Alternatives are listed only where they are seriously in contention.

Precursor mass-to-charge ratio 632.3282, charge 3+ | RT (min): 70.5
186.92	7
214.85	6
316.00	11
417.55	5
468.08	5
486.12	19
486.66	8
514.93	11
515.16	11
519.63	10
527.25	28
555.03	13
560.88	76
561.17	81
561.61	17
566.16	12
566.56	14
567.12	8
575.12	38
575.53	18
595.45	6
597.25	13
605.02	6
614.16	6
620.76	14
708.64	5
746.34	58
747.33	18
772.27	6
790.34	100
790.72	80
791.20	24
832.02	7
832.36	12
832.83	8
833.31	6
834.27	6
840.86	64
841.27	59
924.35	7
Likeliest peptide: DVTPLM[+15.9949]HNPQPFEILK
Estimated probability: 0.90
Formula: C86H135N21O25S
Theoretical neutral mass: 1893.9659 Da
Mass error: -1.6 ppm
Residues whose order the peaks leave open: D1-V2, P4-N8, P9-Q10, P11-K16
Fragment assignments: y(13)(2+) 790.34, y(14)(3+) 561.17, y(14)(2+) 840.86, y(6) 746.34, b(10)(2+) 575.12, y(13)(3+) 527.25, y(8)(2+) 486.12, y(6)+i 747.33, b(10)-H2O(2+) 566.56, b(3) 316.00, b(8) 924.35, y(14)-H2O(2+) 832.02

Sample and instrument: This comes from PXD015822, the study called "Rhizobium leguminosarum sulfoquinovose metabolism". The sample was taken from Rhizobium cf. leguminosarum. Sample details: material: whole cell lysate; treatment: sulfoquinovose. Digest: trypsin. Instrument = LTQ Orbitrap Elite; fragmentation = CID. MS2 resolution: low (0.5 m/z tolerance).